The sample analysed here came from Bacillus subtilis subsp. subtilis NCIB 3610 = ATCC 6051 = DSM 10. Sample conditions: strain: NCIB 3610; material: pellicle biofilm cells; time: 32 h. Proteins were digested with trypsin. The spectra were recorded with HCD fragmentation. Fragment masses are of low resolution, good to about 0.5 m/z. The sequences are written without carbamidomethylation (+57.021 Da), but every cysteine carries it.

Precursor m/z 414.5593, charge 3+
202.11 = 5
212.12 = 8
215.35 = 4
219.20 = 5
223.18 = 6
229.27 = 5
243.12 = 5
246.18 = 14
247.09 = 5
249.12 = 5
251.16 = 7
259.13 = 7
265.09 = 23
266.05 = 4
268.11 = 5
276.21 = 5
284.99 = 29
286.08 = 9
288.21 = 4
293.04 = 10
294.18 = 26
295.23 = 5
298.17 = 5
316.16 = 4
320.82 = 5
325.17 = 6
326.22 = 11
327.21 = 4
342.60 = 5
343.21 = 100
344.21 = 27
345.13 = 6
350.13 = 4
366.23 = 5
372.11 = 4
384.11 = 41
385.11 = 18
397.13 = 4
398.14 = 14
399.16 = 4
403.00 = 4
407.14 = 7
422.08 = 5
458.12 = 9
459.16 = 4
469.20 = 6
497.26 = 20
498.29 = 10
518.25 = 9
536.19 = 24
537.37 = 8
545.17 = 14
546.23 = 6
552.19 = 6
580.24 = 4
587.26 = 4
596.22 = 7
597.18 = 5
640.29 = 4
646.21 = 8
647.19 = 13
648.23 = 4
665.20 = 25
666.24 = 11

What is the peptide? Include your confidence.
- VFHIVTSDPAR | confident, 99%

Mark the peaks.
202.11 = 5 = unassigned
212.12 = 8 = unassigned
215.35 = 4 = unassigned
219.20 = 5 = unassigned
223.18 = 6 = unassigned
229.27 = 5 = unassigned
243.12 = 5 = unassigned
246.18 = 14 = y2
247.09 = 5 = unassigned
249.12 = 5 = unassigned
251.16 = 7 = unassigned
259.13 = 7 = unassigned
265.09 = 23 = unassigned
266.05 = 4 = unassigned
268.11 = 5 = unassigned
276.21 = 5 = unassigned
284.99 = 29 = unassigned
286.08 = 9 = unassigned
288.21 = 4 = unassigned
293.04 = 10 = unassigned
294.18 = 26 = unassigned
295.23 = 5 = unassigned
298.17 = 5 = unassigned
316.16 = 4 = unassigned
320.82 = 5 = unassigned
325.17 = 6 = unassigned
326.22 = 11 = unassigned
327.21 = 4 = unassigned
342.60 = 5 = unassigned
343.21 = 100 = y3
344.21 = 27 = unassigned
345.13 = 6 = unassigned
350.13 = 4 = unassigned
366.23 = 5 = unassigned
372.11 = 4 = unassigned
384.11 = 41 = b3
385.11 = 18 = unassigned
397.13 = 4 = unassigned
398.14 = 14 = unassigned
399.16 = 4 = unassigned
403.00 = 4 = unassigned
407.14 = 7 = unassigned
422.08 = 5 = unassigned
458.12 = 9 = y4
459.16 = 4 = unassigned
469.20 = 6 = unassigned
497.26 = 20 = b4
498.29 = 10 = unassigned
518.25 = 9 = unassigned
536.19 = 24 = unassigned
537.37 = 8 = unassigned
545.17 = 14 = y5
546.23 = 6 = y5 13C
552.19 = 6 = unassigned
580.24 = 4 = unassigned
587.26 = 4 = unassigned
596.22 = 7 = b5
597.18 = 5 = unassigned
640.29 = 4 = unassigned
646.21 = 8 = y6
647.19 = 13 = unassigned
648.23 = 4 = unassigned
665.20 = 25 = unassigned
666.24 = 11 = unassigned

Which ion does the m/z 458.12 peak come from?
Ion y4 is the peak at m/z 458.12: the last 4 residues (DPAR), charge 1+.

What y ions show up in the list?
y2, y3, y4, y5 and y6.